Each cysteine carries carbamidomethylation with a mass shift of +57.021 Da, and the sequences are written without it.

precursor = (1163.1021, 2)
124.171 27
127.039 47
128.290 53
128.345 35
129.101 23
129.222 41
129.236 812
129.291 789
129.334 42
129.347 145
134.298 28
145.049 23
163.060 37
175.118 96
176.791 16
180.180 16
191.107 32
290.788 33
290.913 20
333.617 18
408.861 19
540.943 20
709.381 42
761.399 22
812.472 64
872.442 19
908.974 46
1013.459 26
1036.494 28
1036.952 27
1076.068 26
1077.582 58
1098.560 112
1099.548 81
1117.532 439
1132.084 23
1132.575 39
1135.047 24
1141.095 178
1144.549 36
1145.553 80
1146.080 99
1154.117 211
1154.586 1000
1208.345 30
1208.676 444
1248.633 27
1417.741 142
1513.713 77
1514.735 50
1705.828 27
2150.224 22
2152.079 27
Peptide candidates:
  KLTAANGRPIADNQNTQTAGQR - 60%
Precursor neutral mass: 2324.190 Da
Fragment annotation: 175.118 [y1+] | 761.399 [y7+] | 812.472 [b8+] | 1117.532 [y10+] | 1154.117 [precursor-H2O++] | 1154.586 [precursor-NH3++] | 1208.676 [b12+] | 1513.713 [y14+]

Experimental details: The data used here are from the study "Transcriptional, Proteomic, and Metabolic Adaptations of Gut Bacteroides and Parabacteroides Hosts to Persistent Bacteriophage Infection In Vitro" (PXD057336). The peptides come from proteins digested with trypsin. Spectra were acquired by HCD fragmentation; the instrument was Orbitrap Exploris 480.